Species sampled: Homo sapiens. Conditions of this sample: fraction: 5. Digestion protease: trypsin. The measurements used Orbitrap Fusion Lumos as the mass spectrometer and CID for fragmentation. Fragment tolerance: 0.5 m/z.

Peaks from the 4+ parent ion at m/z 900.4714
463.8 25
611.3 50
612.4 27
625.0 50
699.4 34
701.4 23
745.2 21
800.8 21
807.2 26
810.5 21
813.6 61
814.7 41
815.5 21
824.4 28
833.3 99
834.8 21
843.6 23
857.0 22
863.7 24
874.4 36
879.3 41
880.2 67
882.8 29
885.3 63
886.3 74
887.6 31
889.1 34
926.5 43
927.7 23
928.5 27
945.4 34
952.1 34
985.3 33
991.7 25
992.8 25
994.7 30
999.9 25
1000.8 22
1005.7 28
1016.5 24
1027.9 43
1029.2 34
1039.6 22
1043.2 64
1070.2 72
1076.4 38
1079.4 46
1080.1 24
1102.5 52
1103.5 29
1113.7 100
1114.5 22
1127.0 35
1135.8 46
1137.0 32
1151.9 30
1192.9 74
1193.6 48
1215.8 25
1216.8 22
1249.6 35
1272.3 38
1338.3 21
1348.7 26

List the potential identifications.
* (+229.16)-QLIDNILEESDIDRDGTINLSEFQHVISR, 99%

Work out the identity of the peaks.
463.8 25 b6++
611.3 50 y5
612.4 27 ?
625.0 50 y16+++
699.4 34 b4
701.4 23 ?
745.2 21 ?
800.8 21 y14++
807.2 26 b12++
810.5 21 ?
813.6 61 ?
814.7 41 ?
815.5 21 ?
824.4 28 ?
833.3 99 ?
834.8 21 ?
843.6 23 ?
857.0 22 ?
863.7 24 ?
874.4 36 ?
879.3 41 ?
880.2 67 ?
882.8 29 ?
885.3 63 ?
886.3 74 y7
887.6 31 ?
889.1 34 ?
926.5 43 b6
927.7 23 b6 isotope
928.5 27 ?
945.4 34 ?
952.1 34 ?
985.3 33 ?
991.7 25 ?
992.8 25 ?
994.7 30 ?
999.9 25 b15++ or y26-H2O+++
1000.8 22 ?
1005.7 28 ?
1016.5 24 ?
1027.9 43 ?
1029.2 34 ?
1039.6 22 b7
1043.2 64 ?
1070.2 72 ?
1076.4 38 ?
1079.4 46 b17++
1080.1 24 ?
1102.5 52 y9
1103.5 29 y9 isotope
1113.7 100 ?
1114.5 22 ?
1127.0 35 ?
1135.8 46 b18++
1137.0 32 ?
1151.9 30 y20++
1192.9 74 b19++
1193.6 48 ?
1215.8 25 ?
1216.8 22 ?
1249.6 35 b20++
1272.3 38 ?
1338.3 21 ?
1348.7 26 ?

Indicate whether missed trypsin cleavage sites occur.
Missed cleavage count: 1; located after R14.